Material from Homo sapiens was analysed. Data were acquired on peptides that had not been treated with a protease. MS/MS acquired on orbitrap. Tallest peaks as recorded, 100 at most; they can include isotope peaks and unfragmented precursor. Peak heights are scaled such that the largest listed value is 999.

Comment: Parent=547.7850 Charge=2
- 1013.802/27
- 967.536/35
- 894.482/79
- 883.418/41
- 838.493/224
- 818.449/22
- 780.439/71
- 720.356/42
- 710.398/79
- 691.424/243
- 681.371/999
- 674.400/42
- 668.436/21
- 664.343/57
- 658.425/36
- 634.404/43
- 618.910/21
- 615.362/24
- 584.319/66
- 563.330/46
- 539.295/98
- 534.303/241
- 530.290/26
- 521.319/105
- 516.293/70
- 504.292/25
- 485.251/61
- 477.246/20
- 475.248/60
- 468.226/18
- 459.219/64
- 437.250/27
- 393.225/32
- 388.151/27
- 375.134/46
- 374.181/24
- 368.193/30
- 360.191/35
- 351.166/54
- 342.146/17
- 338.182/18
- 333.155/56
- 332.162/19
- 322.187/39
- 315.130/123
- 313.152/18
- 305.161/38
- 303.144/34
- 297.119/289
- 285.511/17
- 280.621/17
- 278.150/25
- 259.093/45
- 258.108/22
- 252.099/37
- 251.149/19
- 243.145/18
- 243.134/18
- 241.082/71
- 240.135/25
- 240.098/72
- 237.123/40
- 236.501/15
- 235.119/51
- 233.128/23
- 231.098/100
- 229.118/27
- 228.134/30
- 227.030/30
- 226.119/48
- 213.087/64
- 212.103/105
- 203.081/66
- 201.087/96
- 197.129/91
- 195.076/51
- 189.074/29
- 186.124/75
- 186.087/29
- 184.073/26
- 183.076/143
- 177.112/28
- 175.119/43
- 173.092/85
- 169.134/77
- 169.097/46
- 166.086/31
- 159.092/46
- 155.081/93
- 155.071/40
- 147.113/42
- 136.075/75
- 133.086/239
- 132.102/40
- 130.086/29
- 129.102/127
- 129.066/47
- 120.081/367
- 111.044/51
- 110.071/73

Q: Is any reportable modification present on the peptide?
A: No, nothing to report.

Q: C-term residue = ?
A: Phenylalanine (F)

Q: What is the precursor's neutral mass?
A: Take the m/z, subtract 1.00728, multiply what remains by 2, and you get 1093.555 Da.

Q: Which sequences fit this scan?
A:
1. EANVPVYRF 0.99

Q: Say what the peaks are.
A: Imm-F at 120.081 | Imm-Y at 136.075 | y1 at 166.086 | a2 at 173.092 | b2-H2O at 183.076 | b2 at 201.087 | b3-H2O at 297.119 | y2-NH3 at 305.161 | b3 at 315.130 | y2 at 322.187 | internal-PVY at 360.191 | y3-NH3 at 468.226 | y3 at 485.251 | internal-PVYR at 516.293 | y4 at 584.319 | y5-NH3 at 664.343 | y5 at 681.371 | y6 at 780.439 | y7 at 894.482
Probably co-isolated: QEFGLARFK/2 at m/z 548.30, with y1 at 147.113 | b2 at 258.108 | y4 at 521.319 | y5 at 634.404 | y6 at 691.424 | y7 at 838.493 | y8 at 967.536